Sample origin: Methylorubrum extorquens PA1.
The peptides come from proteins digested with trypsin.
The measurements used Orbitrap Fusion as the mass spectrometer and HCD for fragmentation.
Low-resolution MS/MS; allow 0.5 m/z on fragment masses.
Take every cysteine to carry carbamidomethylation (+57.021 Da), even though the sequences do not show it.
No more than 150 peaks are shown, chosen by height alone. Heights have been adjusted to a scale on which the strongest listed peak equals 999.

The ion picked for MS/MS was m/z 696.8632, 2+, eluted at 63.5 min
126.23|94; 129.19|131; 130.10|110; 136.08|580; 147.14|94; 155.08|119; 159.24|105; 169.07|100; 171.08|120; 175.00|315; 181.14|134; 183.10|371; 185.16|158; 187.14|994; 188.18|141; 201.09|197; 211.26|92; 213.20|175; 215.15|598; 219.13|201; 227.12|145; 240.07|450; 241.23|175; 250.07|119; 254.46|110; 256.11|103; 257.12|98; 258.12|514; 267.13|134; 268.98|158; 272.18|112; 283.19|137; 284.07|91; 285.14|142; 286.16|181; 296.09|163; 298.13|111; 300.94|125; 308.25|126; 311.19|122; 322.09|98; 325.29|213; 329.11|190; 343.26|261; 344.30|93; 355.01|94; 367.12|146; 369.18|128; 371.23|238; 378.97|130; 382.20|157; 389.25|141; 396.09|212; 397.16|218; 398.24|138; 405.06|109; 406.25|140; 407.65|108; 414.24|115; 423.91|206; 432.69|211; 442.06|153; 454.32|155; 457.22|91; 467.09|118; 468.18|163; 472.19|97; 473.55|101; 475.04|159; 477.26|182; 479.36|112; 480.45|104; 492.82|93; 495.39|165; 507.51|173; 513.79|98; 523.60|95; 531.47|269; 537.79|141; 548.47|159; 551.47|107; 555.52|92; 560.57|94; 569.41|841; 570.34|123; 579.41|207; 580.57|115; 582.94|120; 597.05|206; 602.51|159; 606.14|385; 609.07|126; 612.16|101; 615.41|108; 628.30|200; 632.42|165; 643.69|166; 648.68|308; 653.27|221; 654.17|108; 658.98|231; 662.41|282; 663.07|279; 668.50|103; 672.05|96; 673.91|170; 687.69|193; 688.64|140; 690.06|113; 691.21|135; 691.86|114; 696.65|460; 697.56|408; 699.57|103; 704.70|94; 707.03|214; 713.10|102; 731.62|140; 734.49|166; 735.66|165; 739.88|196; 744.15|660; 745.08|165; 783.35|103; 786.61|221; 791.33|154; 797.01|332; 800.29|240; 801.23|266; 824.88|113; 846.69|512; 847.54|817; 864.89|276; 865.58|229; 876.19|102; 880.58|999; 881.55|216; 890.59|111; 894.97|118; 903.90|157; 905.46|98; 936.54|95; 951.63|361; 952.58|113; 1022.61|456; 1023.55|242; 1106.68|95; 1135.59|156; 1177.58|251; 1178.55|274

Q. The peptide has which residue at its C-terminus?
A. The residue is lysine (K).

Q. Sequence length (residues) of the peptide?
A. 13 residues in total.

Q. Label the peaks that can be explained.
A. {"136.08": "imm. Y", "147.14": "y1+", "258.12": "b3+", "371.23": "b4+", "406.25": "y3+", "495.39": "b6-H2O+", "569.41": "y4+", "570.34": "y4+ iso1", "668.50": "y5+", "783.35": "y6+", "880.58": "y7+", "881.55": "y7+ iso1", "951.63": "y8+", "952.58": "y8+ iso1", "1022.61": "y9+", "1023.55": "y9+ iso1", "1135.59": "y10+"}

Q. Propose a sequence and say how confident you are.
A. GSLLAAPDVYMQK
Probability correct: 99%

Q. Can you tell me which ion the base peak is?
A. The annotation at m/z 880.58 is y7+, which stands for the last 7 residues (PDVYMQK), charge 1+.